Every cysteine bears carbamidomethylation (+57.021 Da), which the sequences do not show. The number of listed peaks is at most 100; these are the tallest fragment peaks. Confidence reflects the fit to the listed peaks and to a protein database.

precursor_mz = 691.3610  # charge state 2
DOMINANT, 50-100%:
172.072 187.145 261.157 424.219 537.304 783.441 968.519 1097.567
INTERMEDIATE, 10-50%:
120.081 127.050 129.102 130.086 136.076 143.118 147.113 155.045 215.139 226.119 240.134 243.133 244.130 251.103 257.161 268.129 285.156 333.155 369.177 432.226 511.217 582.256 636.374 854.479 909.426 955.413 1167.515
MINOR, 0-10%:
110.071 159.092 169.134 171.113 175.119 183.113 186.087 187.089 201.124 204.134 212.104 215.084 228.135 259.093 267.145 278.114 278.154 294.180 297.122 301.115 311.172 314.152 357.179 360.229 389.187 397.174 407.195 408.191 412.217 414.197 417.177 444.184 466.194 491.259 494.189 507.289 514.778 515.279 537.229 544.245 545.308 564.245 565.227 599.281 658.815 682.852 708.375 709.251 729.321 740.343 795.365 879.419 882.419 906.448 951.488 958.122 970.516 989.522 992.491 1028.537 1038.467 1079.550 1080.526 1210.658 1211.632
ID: GNLENAFVLYNK, probability 99%
Molecular formula: C63H96N16O19 | Calculated monoisotopic mass: 1380.7038 Da | Precursor error: +2.7 ppm | Matched intensity: 66% | Protein: AMSH-like protease (STAMBPL1, Q96FJ0) | Residues: 69-80 | Species: Homo sapiens | Order not shown by the fragments: G1-N2
Ion assignments: 120.081 [Imm-F] | 129.102 [y1-H2O] | 130.086 [y1-NH3] | 136.076 [Imm-Y] | 147.113 [y1] | 155.045 [b2-NH3] | 172.072 [b2] | 186.087 [int(NA)] | 215.139 [int(LE-CO)] | 228.135 [int(NL)] | 243.133 [int(LE)] | 244.130 [y2-NH3] | 257.161 [a3] | 261.157 [y2] | 267.145 [b3-H2O] | 268.129 [b3-NH3] | 278.114 [int(YN)] | 285.156 [b3] | 333.155 [int(NAF)] | 357.179 [int(NLE)] | 360.229 [int(FVL)] | 397.174 [b4-NH3] | 407.195 [y3-NH3] | 414.197 [b4] | 424.219 [y3] | 432.226 [int(NAFV)] | 511.217 [b5-NH3] | 537.304 [y4] | 582.256 [b6-NH3] | 599.281 [b6] | 636.374 [y5] | 682.852 [parent-NH3^2] | 729.321 [b7-NH3] | 783.441 [y6] | 854.479 [y7] | 951.488 [y8-NH3] | 968.519 [y8] | 1079.550 [y9-H2O] | 1097.567 [y9] | 1210.658 [y10]

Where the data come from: Origin (species): Homo sapiens. Fragment ions were generated by HCD.